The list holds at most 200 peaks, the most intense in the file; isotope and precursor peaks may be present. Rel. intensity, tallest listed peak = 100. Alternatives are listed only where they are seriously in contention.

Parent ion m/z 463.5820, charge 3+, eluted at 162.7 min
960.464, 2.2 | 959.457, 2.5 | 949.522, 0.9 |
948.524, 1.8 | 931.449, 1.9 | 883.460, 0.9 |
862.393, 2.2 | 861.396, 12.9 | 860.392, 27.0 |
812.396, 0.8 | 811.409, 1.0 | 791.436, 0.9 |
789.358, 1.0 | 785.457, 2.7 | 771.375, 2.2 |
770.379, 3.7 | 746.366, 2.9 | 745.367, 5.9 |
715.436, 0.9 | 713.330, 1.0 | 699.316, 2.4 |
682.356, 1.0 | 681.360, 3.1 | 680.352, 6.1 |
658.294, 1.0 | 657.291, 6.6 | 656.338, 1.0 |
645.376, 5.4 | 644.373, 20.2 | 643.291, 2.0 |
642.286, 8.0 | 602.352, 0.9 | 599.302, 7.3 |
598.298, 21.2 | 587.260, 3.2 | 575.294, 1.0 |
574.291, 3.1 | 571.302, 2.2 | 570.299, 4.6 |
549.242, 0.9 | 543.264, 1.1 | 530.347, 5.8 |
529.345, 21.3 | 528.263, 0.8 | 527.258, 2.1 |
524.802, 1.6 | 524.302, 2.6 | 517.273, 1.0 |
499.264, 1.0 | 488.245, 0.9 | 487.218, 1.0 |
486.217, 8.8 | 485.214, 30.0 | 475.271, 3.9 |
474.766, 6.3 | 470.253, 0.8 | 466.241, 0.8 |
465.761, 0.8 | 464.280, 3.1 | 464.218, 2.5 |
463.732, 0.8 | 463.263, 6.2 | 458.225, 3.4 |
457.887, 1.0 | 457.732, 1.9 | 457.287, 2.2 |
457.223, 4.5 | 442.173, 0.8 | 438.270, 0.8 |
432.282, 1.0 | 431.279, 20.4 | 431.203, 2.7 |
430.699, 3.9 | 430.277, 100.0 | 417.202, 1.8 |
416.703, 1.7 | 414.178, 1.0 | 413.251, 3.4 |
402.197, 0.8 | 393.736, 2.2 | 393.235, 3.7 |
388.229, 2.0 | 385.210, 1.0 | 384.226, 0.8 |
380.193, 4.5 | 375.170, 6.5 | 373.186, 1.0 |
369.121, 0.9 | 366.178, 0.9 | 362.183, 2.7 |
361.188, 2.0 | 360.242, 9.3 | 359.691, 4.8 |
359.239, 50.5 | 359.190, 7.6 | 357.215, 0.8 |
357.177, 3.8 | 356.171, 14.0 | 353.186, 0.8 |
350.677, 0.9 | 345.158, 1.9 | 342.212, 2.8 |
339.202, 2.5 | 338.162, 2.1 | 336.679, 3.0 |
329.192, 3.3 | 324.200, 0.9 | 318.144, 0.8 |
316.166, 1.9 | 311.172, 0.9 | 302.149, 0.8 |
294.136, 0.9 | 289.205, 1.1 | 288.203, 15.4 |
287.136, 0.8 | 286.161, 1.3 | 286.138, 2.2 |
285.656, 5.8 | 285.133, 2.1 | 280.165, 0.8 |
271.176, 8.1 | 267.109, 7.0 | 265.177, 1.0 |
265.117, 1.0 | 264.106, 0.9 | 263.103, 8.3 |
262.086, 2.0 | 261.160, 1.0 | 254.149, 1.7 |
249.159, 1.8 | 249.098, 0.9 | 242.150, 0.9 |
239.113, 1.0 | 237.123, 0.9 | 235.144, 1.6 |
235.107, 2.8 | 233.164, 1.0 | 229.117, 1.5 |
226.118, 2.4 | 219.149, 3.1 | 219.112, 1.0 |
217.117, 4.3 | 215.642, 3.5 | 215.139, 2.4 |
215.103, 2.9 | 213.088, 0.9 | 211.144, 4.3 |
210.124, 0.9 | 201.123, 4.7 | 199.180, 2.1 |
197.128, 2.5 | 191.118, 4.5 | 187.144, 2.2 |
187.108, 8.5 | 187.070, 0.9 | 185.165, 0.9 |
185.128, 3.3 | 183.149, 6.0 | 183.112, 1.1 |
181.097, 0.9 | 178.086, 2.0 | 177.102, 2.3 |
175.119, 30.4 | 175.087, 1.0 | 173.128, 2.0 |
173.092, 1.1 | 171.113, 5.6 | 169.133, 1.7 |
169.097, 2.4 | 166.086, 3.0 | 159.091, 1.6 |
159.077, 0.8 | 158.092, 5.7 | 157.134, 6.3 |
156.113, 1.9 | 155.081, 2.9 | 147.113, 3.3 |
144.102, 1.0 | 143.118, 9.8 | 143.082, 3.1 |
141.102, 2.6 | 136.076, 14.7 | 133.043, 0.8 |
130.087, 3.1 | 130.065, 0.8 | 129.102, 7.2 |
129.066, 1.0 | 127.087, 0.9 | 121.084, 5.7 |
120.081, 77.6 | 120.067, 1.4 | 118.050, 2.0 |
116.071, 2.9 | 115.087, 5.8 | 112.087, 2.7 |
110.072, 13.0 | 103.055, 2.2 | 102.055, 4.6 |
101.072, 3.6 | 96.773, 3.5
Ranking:
- AFHEIFDVAALR (confidence 99%)
PTMs: none
Calculated mass: 1387.7248 Da
Precursor error: -0.5 ppm
Matched intensity: 69%
Bond coverage: 10 of 11
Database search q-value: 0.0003
Order taken from the database: A1-F2
Interpreted peaks: y(1) = 175.119; y(2) = 288.203; y(3) = 359.239; y(4) = 430.277; y(4)^2 = 215.642; y(5) = 529.345; y(5)^2 = 265.177; y(6) = 644.373; y(7) = 791.436; b(2) = 219.112; b(3) = 356.171; b(4) = 485.214; b(5) = 598.298; b(6) = 745.367; b(6)^2 = 373.186; b(7) = 860.392; b(7)^2 = 430.699; b(8) = 959.457; y(1)-NH3 = 158.092; y(2)-NH3 = 271.176; y(3)-NH3 = 342.212; y(4)-NH3 = 413.251; b(3)-H2O = 338.162; a(2) = 191.118; a(4) = 457.223; a(5) = 570.299; int AA-CO = 115.087; int AA = 143.082; int VA-CO = 143.118; int AL-CO = 157.134; int VA = 171.113; int AL = 185.128; int DV-CO = 187.108; int DV = 215.103; int IF-CO = 233.164; int FD-CO = 235.107; int HE-CO = 239.113; int VAA = 242.150; int HE-H2O = 249.098; int IF = 261.160; int FD = 263.103; int HE = 267.109; int FH = 285.133; int DVA = 286.138; int DVAA = 357.177; int HEI-H2O = 362.183; int HEI = 380.193; int FHE = 414.178; int FHEI = 527.258; Imm-E = 102.055; Imm-H = 110.072; Imm-R-NH3 = 112.087; Imm-F = 120.081; Imm-F+i = 121.084; int FD+i = 264.106; y(2)+i = 289.205; y(3)+i = 360.242; b(7)^2+i = 431.203; y(4)+i = 431.279; y(4)+2i = 432.282; b(4)+i = 486.217; b(4)+2i = 487.218; int FHEI+i = 528.263; y(5)+i = 530.347; a(5)+i = 571.302; b(5)+i = 599.302; y(6)+i = 645.376; b(6)+i = 746.366; b(7)+i = 861.396; b(7)+2i = 862.393; b(8)+i = 960.464

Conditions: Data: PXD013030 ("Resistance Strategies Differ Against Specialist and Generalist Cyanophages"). Sample details: organism: Synechococcus; treatment: cyanophage infection. The digestion used trypsin. The peptide ions were fragmented by HCD; the mass spectrometer was Q Exactive.